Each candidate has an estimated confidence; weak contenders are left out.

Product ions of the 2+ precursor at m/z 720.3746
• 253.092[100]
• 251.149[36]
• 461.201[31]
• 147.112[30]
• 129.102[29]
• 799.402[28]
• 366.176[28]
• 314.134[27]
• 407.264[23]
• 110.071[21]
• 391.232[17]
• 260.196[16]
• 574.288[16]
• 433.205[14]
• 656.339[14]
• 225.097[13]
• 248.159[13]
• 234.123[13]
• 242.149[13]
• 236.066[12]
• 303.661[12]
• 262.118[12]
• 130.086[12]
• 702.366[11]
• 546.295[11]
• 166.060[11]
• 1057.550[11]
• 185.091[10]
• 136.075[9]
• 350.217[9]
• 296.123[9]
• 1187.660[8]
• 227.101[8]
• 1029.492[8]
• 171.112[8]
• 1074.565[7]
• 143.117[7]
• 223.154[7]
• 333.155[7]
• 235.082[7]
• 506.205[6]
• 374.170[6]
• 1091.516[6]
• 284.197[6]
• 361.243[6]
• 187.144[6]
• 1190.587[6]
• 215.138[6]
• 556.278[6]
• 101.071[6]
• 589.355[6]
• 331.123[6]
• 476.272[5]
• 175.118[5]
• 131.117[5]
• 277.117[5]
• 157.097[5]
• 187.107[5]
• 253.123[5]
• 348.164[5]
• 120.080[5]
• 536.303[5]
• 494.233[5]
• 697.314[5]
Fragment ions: 147.112 is y1, 248.159 is y2, 361.243 is y3, 476.272 is y4, 589.355 is y5, 1074.565 is y9, 1187.660 is y10, 253.092 is b2, 366.176 is b3, 494.233 is b4, 333.155 is b6(2+), 129.102 is y1-H2O, 130.086 is y1-NH3, 1057.550 is y9-NH3, 235.082 is b2-H2O, 348.164 is b3-H2O, 225.097 is a2, 101.071 is Q immonium, 110.071 is H immonium
Match: DHIQNGK(cm)LDLTK
Conf.: likely
Measured neutral mass: 1438.735 Da

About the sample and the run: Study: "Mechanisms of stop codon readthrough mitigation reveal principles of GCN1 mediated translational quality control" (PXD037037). Species listed for the study: Caenorhabditis elegans and Homo sapiens. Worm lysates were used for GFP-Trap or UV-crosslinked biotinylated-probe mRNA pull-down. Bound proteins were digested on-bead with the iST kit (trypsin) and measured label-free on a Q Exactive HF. Enzymatic digestion was performed using trypsin. The spectra come from Q Exactive HF, and fragmentation was by HCD.